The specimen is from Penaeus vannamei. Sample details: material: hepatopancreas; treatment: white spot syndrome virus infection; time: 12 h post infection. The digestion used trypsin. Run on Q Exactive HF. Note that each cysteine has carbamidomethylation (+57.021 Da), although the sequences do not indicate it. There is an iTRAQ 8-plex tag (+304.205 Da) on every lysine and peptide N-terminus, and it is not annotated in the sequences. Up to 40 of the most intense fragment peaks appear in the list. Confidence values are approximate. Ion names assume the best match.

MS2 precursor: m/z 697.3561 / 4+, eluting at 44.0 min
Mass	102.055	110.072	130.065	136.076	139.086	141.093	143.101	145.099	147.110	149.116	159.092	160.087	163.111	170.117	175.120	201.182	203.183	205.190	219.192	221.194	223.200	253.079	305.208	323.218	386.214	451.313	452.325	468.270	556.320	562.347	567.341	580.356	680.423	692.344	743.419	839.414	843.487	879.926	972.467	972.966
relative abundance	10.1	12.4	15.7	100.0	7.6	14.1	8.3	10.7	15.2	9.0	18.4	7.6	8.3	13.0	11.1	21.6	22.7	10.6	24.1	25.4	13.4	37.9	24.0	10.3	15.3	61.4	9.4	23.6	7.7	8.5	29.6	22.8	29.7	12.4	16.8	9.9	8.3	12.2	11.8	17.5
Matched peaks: 451.313 y1, 580.356 y2, 743.419 y3, 972.467 y13++, 468.270 b1, 567.341 b2, 680.423 b3, 843.487 b4, 879.926 b12++, 972.966 b13++, 562.347 y2-H2O, 102.055 Imm-E, 136.076 Imm-Y, 159.092 Imm-W
Suggested sequence: YVLYPTSEDRDDWVYEK
Match confidence: very strong
Chemical formula: C114[13C]14H188N28[15N]2O39
Theoretical neutral mass: 2785.4060 Da
Explained intensity: 50%
Bonds covered: 9 of 16
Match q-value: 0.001
Protein match: VCBS repeat-containing protein (C7M84_000906, A0A423TV85)
Protein's organism: Penaeus vannamei
Termini: one end was not made by the enzyme